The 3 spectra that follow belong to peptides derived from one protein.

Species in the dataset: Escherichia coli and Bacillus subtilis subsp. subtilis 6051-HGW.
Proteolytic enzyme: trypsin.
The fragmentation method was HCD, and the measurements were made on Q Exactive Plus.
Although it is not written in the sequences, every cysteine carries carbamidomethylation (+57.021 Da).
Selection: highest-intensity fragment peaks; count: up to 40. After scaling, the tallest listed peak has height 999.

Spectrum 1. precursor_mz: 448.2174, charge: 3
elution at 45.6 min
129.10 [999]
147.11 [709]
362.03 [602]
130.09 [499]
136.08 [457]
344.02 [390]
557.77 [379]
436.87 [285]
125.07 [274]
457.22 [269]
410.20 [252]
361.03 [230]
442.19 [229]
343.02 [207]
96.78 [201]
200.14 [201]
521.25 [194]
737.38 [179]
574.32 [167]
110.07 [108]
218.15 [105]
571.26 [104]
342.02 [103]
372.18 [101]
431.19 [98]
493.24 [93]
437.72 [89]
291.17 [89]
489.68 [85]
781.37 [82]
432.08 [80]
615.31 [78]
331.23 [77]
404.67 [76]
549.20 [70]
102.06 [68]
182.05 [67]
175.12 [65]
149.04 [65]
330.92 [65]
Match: NPQEHYNELAK
Assignment confidence: near certain, 99%
Runners-up: none close
Assignments: 147.11 = y1+, 218.15 = y2+, 331.23 = y3+, 574.32 = y5+, 737.38 = y6+, 437.72 = y7++, 410.20 = y10+++, 442.19 = b7++, 129.10 = y1-H2O+, 130.09 = y1-NH3+, 200.14 = y2-H2O+, 493.24 = y8-H2O++, 557.77 = y9-NH3++, 102.06 = immonium E, 110.07 = immonium H, 136.08 = immonium Y

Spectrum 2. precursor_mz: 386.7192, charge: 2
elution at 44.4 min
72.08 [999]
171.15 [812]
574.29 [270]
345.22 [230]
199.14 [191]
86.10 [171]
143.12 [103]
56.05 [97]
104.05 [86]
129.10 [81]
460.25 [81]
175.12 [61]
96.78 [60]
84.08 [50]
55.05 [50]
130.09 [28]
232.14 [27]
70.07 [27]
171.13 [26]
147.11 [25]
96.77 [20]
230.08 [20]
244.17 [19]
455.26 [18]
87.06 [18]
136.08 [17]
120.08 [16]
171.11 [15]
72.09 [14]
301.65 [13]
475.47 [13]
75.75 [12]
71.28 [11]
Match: VVNDLGR
Assignment confidence: near certain, 99%
Runners-up: none close
Assignments: 175.12 = y1+, 232.14 = y2+, 345.22 = y3+, 460.25 = y4+, 574.29 = y5+, 199.14 = b2+, 171.15 = a2+, 143.12 = int. LG-CO, 171.11 = int. LG, 230.08 = int. ND, 72.08 = immonium V, 86.10 = immonium L/I, 87.06 = immonium N

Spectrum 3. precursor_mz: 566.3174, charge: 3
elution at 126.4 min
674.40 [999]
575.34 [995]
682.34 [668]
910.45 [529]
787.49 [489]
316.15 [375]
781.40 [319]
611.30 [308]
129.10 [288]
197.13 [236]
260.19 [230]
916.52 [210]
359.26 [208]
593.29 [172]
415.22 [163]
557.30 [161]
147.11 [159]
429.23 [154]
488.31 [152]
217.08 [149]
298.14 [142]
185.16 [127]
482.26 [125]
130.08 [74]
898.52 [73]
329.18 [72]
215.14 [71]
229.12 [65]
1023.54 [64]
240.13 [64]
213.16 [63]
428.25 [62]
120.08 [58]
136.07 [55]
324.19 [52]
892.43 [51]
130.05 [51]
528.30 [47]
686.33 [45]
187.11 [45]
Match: (pyro)-QIEKEAVEIVSEVLK
Assignment confidence: near certain, 99%
Runners-up: none close
Assignments: 147.11 = y1+, 260.19 = y2+, 359.26 = y3+, 488.31 = y4+, 575.34 = y5+, 674.40 = y6+, 787.49 = y7+, 916.52 = y8+, 482.26 = b4+, 611.30 = b5+, 682.34 = b6+, 781.40 = b7+, 910.45 = b8+, 1023.54 = b9+, 129.10 = y1-H2O+, 130.08 = y1-NH3+, 898.52 = y8-H2O+, 593.29 = b5-H2O+, 892.43 = b8-H2O+, 197.13 = a2+, 185.16 = int. IV-CO, 187.11 = int. VS, 213.16 = int. IV, 217.08 = int. SE, 229.12 = int. VE, 298.14 = int. VSE-H2O, 316.15 = int. VSE, 329.18 = int. KEA, 415.22 = int. VSEV, 428.25 = int. KEAV, 429.23 = int. EIVS

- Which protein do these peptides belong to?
  Phosphoglucomutase (pgm, P36938, Escherichia coli).

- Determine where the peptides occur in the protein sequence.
  VVNDLGR (358-364), NPQEHYNELAK (428-438), QIEKEAVEIVSEVLK (530-544).

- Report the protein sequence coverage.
  33 of 546 residues covered (6%).